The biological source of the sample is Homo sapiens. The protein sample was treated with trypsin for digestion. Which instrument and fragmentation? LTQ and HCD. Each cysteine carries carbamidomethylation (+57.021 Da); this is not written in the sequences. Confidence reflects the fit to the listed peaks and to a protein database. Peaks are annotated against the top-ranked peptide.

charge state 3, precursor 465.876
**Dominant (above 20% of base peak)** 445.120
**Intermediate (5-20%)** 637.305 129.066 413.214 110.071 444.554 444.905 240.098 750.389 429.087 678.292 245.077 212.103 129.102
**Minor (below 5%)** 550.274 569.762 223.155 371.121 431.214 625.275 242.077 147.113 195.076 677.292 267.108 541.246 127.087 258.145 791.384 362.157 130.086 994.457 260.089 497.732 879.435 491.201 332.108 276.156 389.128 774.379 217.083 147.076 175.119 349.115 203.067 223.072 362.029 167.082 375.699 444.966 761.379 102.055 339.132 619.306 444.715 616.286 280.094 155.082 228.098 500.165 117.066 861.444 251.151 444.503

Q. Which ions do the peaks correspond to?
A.
- 102.055: a1
- 110.071: imm(H)
- 129.102: y1-H2O
- 130.086: y1-NH3
- 147.113: y1
- 240.098: b2-H2O
- 242.077: internal GSD-H2O
- 258.145: y2-H2O
- 260.089: internal GSD
- 276.156: y2
- 332.108: internal SDE
- 362.157: internal SHH
- 375.699: y6²⁺
- 389.128: internal GSDE
- 413.214: y3
- 431.214: y7-H2O²⁺
- 491.201: internal SHHE
- 497.732: y8²⁺
- 500.165: b5-NH3
- 541.246: y9²⁺
- 550.274: y4
- 569.762: y10²⁺
- 625.275: y11-NH3²⁺
- 637.305: y5
- 750.389: y6
- 879.435: y7
- 994.457: y8

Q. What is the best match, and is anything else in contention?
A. EQGSDEISHHEK
Confidence: confident

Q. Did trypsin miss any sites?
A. None were missed.

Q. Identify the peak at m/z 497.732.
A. At m/z 497.732: y8²⁺, corresponding to the last 8 residues (DEISHHEK), charge 2+.

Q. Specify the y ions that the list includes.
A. y1, y2, y3, y4, y5, y6, y7, y8, y9 and y10.

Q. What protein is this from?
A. Caldesmon (CALD1, Q05682), residues 245 to 256.